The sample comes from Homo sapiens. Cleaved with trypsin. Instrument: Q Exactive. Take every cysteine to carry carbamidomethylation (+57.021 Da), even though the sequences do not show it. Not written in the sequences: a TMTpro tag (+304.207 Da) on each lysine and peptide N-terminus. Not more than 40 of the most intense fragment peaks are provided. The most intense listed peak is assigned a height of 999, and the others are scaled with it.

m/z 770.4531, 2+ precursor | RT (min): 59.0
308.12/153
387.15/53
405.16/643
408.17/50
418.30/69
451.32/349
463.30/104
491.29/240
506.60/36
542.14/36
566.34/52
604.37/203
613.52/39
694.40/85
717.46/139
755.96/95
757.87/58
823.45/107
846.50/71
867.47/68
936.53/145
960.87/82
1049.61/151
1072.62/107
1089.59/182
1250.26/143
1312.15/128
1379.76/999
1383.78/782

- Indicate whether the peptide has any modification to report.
  No, none to report.

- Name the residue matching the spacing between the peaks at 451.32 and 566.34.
  The observed gap, 115.02, agrees with the residue mass of aspartate (D), 115.03.

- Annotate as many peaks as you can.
  y1 at 451.32, y2 at 566.34, y3 at 694.40, y4 at 823.45, y5 at 936.53, y6 at 1049.61, b1 at 491.29, b2 at 604.37, b3 at 717.46, b4 at 846.50, b6 at 1089.59, a1 at 463.30

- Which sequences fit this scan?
  WLIEQDK
Confidence: firm

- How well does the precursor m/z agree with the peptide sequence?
  The deviation from the calculated m/z of 770.4550 is -2.4 ppm.

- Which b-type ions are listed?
  b1, b2, b3, b4 and b6.